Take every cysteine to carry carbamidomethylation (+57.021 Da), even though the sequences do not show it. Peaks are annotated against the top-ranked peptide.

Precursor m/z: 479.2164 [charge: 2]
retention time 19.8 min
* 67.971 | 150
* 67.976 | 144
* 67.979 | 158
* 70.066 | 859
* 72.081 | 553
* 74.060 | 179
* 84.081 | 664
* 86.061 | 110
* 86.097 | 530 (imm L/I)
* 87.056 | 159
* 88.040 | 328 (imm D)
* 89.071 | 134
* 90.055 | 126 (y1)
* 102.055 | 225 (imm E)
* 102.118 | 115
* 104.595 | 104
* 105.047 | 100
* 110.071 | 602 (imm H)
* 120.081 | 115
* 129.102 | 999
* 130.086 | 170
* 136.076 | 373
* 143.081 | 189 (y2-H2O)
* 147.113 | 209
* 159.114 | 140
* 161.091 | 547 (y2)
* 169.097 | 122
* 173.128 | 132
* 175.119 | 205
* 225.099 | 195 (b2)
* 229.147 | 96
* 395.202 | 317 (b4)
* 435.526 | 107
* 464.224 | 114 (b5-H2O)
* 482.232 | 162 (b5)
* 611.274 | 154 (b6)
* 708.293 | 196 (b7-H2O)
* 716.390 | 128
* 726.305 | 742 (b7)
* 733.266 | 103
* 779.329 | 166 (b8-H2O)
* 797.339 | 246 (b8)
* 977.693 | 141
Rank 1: HSGLSEDAAA
Certainty: firm, 99%
Other candidates: none in contention
PTMs: none; Formula: C38H60N12O17; Intensity explained: 43%

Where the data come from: Protease used: trypsin. The measurements used Q Exactive as the mass spectrometer and HCD for fragmentation.